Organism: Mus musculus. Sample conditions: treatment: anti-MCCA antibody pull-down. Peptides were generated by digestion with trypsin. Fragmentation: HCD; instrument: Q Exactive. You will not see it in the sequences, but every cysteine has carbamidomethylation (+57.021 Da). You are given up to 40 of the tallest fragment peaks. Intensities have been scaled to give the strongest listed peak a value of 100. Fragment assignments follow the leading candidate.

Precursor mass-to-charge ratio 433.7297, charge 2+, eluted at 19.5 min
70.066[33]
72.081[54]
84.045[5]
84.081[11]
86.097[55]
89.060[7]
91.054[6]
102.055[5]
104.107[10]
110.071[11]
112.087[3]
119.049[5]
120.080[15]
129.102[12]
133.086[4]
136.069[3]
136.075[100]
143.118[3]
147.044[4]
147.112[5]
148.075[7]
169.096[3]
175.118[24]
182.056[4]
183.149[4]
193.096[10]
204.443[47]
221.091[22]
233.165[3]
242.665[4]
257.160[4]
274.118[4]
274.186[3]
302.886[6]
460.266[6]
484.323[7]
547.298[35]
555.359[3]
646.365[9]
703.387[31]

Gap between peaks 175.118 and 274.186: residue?
Observed 99.068, residue mass 99.068, matched to valine (V).

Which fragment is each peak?
imm. V 72.081; imm. R-NH3 112.087; imm. Y 136.075; y1 175.118; a2 193.096; b2 221.091; y2-NH3 257.160; int(SW) 274.118; y2 274.186; y3 460.266; y4 547.298; y5 646.365; y6 703.387

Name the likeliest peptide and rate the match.
1. YGVSWVR (confidence 0.99)

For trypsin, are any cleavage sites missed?
Missed sites: 0.